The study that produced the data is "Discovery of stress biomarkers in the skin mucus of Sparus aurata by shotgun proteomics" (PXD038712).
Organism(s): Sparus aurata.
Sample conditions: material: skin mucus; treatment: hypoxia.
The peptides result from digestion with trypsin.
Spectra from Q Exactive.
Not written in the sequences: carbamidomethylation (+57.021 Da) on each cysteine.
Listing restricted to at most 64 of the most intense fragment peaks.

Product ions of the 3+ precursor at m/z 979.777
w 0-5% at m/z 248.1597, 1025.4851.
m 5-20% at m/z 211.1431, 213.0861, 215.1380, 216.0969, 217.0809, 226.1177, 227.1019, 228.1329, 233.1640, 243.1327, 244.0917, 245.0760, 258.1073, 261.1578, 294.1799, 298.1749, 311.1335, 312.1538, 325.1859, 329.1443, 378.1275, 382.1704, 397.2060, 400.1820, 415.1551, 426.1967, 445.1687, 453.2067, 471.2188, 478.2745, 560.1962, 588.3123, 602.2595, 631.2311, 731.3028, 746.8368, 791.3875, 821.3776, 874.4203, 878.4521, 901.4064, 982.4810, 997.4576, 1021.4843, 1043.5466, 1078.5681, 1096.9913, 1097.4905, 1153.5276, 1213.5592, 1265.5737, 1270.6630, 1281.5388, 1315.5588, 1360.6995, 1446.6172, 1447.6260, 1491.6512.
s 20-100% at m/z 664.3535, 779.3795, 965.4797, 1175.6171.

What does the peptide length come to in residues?
It contains 27 residues.

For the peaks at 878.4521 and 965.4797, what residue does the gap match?
The two peaks differ by 87.0276; this matches serine (S), residue mass 87.0320.

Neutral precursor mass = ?
Mass (neutral) 2936.309 Da, computed as (m/z − 1.00728) × 3.

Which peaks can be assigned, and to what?
* 478.27 = y4
* 664.35 = y5 +W
* 779.38 = y6 +D
* 878.45 = y7 +V
* 965.48 = y8 +S
* 1078.57 = y9 +I
* 1175.62 = y10 +P
* 588.31 = y10^2+
* 1360.70 = y12 +GQ
* 329.14 = b3 +EAQ
* 400.18 = b4 +A
* 471.22 = b5 +A
* 602.26 = b6 +M
* 731.30 = b7 +E
* 901.41 = b9 +GL
* 1315.56 = b13
* 311.13 = b3-H2O
* 382.17 = b4-H2O
* 453.21 = b5-H2O
* 211.14 = PI internal
* 216.10 = QD-CO internal
* 226.12 = QP internal
* 228.13 = LN internal
* 244.09 = QD internal
* 298.17 = PIS internal
* 415.16 = NGQD internal

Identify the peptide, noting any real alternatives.
1. EAQAAMEGLNGQDMMGQPISVDWGFVR, probability 90%